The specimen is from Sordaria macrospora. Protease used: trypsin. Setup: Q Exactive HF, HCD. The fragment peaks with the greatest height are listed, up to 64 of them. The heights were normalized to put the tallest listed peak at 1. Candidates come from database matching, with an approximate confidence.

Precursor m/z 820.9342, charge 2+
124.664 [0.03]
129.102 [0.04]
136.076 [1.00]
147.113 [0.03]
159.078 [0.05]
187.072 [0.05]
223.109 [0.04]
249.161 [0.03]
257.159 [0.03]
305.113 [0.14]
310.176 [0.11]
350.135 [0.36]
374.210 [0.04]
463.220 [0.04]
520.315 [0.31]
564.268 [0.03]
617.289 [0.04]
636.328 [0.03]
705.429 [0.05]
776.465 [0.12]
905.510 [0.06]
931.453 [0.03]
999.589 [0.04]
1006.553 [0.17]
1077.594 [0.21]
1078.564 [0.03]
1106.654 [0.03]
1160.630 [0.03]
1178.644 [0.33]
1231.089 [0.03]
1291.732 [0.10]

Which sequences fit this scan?
DAYLTATEAGKPLYK
Conf.: secure

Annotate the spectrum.
129.102 [y1-H2O+] | 136.076 [immonium Y] | 147.113 [y1+] | 159.078 [a2+] | 187.072 [b2+] | 257.159 [AGK internal] | 310.176 [y2+] | 350.135 [b3+] | 374.210 [PLY internal] | 463.220 [b4+] | 520.315 [y4+] | 564.268 [b5+] | 617.289 [b6-H2O+] | 705.429 [y6+] | 776.465 [y7+] | 905.510 [y8+] | 1006.553 [y9+] | 1077.594 [y10+] | 1160.630 [y11-H2O+] | 1178.644 [y11+] | 1291.732 [y12+]